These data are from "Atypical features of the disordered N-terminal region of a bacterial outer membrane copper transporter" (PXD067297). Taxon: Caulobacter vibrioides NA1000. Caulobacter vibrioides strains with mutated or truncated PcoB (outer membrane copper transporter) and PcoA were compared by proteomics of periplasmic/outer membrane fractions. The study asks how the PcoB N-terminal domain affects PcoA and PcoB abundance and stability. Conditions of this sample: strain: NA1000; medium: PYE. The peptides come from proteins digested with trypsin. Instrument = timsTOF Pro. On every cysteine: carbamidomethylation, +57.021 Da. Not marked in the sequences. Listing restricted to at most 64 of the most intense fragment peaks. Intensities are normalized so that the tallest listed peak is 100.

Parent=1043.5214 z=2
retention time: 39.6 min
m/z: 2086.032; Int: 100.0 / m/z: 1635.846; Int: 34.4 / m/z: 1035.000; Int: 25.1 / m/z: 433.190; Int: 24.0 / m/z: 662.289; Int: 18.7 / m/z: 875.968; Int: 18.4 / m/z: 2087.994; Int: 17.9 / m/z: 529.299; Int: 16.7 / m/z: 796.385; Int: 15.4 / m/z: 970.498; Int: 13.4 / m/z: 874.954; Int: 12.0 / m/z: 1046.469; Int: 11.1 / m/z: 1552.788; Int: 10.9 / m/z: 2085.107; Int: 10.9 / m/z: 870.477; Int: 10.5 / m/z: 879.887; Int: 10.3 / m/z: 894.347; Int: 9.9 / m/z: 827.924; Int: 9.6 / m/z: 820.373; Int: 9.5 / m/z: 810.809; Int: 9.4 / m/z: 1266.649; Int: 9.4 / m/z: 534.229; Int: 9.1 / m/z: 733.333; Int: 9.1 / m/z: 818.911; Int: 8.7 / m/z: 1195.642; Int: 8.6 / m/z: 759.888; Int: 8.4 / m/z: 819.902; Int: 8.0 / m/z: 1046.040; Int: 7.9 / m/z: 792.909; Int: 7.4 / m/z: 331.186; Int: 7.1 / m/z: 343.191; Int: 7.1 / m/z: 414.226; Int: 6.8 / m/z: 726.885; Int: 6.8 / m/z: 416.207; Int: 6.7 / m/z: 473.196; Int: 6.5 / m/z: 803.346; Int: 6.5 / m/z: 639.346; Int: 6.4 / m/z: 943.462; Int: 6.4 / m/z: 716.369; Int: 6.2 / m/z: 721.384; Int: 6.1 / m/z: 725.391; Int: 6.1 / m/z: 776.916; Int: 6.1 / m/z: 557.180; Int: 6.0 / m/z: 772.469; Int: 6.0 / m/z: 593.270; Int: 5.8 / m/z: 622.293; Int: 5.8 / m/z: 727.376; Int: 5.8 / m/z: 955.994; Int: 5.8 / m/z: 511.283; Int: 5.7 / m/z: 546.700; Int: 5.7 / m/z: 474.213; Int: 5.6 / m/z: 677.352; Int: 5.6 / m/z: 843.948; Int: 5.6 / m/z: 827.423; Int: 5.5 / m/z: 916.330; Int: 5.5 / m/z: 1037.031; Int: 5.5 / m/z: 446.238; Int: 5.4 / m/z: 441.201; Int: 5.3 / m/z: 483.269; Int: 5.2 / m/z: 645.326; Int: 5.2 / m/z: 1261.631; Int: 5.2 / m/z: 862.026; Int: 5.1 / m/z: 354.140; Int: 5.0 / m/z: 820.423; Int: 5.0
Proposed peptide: LGSTAVSITHDLASAQTIGDE
How sure: fairly confident
Other candidates: none
PTMs: none; Chemical formula: C87H144N24O35; Cleavages seen: 7 of 20; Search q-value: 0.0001; Protein's organism: Caulobacter vibrioides; Precursor neutral mass: 2085.028 Da; Termini: one end was not made by the enzyme
Fragment annotation:
ion	m/z
y4	433.19
y6	662.29
y7	733.33
y8	820.37
b6	529.30
b12	1195.64
b13	1266.65
b14(2+)	677.35
b16	1552.79
b16(2+)	776.92
b17(2+)	827.42
y8-NH3	803.35
y16-H2O(2+)	819.90
b6-H2O	511.28
b17-H2O	1635.85
b17-NH3(2+)	818.91
b18-H2O(2+)	874.95
prec-NH3(2+)	1035.00
prec	2086.03
int THD	354.14
b17(2+) 13C	827.92